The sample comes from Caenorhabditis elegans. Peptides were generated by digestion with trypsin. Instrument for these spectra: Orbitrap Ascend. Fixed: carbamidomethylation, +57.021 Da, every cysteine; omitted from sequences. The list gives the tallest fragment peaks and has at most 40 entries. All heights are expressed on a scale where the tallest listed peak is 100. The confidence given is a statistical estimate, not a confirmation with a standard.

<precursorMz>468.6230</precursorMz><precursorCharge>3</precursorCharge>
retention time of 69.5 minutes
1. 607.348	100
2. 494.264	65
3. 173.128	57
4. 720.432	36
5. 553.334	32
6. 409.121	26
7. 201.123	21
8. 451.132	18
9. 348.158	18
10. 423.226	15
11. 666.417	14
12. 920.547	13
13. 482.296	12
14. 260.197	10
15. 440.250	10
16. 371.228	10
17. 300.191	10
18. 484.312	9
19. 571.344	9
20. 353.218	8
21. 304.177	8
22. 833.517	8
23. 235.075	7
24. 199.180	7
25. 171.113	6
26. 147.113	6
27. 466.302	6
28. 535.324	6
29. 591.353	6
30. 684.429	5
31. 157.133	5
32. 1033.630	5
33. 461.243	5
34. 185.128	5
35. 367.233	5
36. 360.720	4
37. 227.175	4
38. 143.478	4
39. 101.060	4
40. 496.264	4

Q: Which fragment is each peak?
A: 147.113 -> y_1+ | 260.197 -> y_2+ | 423.226 -> y_3+ | 494.264 -> y_4+ | 607.348 -> y_5+ | 304.177 -> y_5++ | 720.432 -> y_6+ | 360.720 -> y_6++ | 833.517 -> y_7+ | 920.547 -> y_8+ | 1033.630 -> y_9+ | 201.123 -> b_2+ | 300.191 -> b_3+ | 371.228 -> b_4+ | 484.312 -> b_5+ | 571.344 -> b_6+ | 684.429 -> b_7+ | 353.218 -> b_4-H2O+ | 466.302 -> b_5-H2O+ | 553.334 -> b_6-H2O+ | 666.417 -> b_7-H2O+ | 173.128 -> a_2+ | 157.133 -> int AL-CO | 171.113 -> int VA | 185.128 -> int AL | 199.180 -> int LI-CO | 227.175 -> int LI | 235.075 -> int AM(diox) | 348.158 -> int LAM(diox) | 461.243 -> int ILAM(diox)

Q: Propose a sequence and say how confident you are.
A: SLVALSLILAM(diox)LK
Estimated probability: 90%

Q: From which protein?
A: Mitotic chromosome and X-chromosome-associated protein mix-1 (mix-1, Q09591), residues 1106 to 1118.